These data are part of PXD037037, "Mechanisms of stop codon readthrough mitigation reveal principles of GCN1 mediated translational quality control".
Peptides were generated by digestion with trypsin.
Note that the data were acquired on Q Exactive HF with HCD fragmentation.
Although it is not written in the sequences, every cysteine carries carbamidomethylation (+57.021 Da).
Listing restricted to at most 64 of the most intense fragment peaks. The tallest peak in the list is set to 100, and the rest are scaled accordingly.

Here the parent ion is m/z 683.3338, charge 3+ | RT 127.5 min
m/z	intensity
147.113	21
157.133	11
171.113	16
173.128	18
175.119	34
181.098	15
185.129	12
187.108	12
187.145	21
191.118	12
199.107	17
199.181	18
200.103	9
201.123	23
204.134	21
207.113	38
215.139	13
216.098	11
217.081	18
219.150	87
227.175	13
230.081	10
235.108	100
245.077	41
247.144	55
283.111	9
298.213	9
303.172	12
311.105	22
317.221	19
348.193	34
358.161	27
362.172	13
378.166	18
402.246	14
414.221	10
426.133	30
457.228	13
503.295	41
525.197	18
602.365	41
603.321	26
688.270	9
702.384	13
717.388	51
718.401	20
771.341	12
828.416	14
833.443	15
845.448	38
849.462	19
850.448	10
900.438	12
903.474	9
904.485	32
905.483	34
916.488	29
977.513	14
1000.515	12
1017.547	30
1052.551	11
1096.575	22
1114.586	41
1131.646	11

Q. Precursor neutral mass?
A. Neutral mass: 2046.980 Da; formula: (m/z − 1.00728) × 3.

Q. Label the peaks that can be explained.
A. 175.12 = y1 | 219.15 = a2 | 247.14 = b2 | 362.17 = internal FVD | 378.17 = internal VDY | 402.25 = y3 | 414.22 = y7-H2O++ | 426.13 = internal DYM(ox) | 503.30 = y4 | 602.37 = y5 | 717.39 = y6 | 771.34 = b6 | 828.42 = y7-NH3 | 845.45 = y7 | 916.49 = y8 | 1000.52 = y9-NH3 | 1017.55 = y9 | 1096.58 = y10-H2O | 1114.59 = y10

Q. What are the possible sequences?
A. VFVDYM(ox)YPTAQDVTNIR 0.99